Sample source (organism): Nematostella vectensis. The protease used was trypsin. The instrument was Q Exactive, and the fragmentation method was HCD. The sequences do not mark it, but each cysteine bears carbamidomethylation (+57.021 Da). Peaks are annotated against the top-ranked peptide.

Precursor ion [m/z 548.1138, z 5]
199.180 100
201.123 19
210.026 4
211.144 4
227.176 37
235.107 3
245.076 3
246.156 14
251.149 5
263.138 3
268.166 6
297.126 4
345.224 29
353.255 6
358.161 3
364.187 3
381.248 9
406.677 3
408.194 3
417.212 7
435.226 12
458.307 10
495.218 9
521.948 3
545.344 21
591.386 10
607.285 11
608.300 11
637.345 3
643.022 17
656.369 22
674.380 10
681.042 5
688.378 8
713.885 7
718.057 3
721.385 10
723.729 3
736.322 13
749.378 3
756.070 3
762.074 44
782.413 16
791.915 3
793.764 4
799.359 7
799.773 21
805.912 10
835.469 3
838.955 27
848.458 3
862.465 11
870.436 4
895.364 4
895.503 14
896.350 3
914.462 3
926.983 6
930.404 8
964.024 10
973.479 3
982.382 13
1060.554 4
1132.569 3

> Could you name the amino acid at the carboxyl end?
Arginine, R.

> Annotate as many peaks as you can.
246.156 is y2; 345.224 is y3; 458.307 is y4; 545.344 is y5; 674.380 is y6; 656.369 is y12^2+; 713.885 is y13^2+; 782.413 is y14^2+; 521.948 is y14^3+; 838.955 is y15^2+; 895.503 is y16^2+; 964.024 is y17^2+; 643.022 is y17^3+; 723.729 is y19^3+; 762.074 is y20^3+; 799.773 is y21^3+; 227.176 is b2; 199.180 is a2; 201.123 is int(SL); 245.076 is int(DE); 251.149 is int(IH); 358.161 is int(IDE); 495.218 is int(DEIH)

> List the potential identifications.
LIIIDEIHLLHDDRGPVLESLVAR
Estimated probability: 0.99